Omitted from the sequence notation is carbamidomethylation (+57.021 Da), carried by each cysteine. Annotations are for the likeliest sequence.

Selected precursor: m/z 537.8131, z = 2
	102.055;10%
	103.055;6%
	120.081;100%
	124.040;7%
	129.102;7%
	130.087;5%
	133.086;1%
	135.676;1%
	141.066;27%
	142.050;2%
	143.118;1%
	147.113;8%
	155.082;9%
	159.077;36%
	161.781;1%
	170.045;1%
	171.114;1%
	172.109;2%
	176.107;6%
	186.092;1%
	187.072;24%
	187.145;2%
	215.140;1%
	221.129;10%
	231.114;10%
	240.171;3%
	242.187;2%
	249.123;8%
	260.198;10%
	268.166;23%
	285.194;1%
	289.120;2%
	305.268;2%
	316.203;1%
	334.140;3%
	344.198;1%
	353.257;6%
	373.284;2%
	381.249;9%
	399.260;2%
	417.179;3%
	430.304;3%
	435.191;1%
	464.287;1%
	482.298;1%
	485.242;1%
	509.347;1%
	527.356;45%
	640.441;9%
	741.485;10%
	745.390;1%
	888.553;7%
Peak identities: y(1)+ +K at 147.113, y(2)+ +L at 260.198, y(3)+ +L at 373.284, y(4)+ +G at 430.304, y(5)+ +P at 527.356, y(6)+ +L at 640.441, y(7)+ +T at 741.485, y(8)+ +F at 888.553, b(2)+ +GE at 187.072, b(3)+ +F at 334.140, b(4)+ +T at 435.191, y(1)-H2O+ at 129.102, y(1)-NH3+ at 130.087, y(2)-H2O+ at 242.187, b(4)-H2O+ at 417.179, a(2)+ at 159.077, int GL-CO at 143.118, int PG at 155.082, int GL at 171.114, int TL-CO at 187.145, int TL at 215.140, int FT-CO at 221.129, int FT-H2O at 231.114, int FT at 249.123, int LPG at 268.166, int LPGL at 381.249, immonium E at 102.055, immonium F at 120.081
Putative peptide: GEFTLPGLLK
ID confidence: 99%
Theoretical neutral mass: 1073.6121 Da; Backbone bonds with an ion: 8 of 9; From protein: DNA-binding protein (H16_B1248, Q0K1T6); Precursor neutral mass: 1073.612 Da; Termini: one end was not made by the enzyme; Order not shown by the fragments: G1-E2

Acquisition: The sample was taken from Cupriavidus necator H16. Experimental condition: strain: Re2058/pCB113 (derived from H16); material: promoter pull-down eluate from crude protein extract; medium: mineral salts medium with canola oil and urea; treatment: promoter DNA pull-down. Proteolytic enzyme: trypsin. Measured on Q Exactive HF. The peak lists were processed by MaxQuant, which moves fragments of known charge to their 1+ m/z.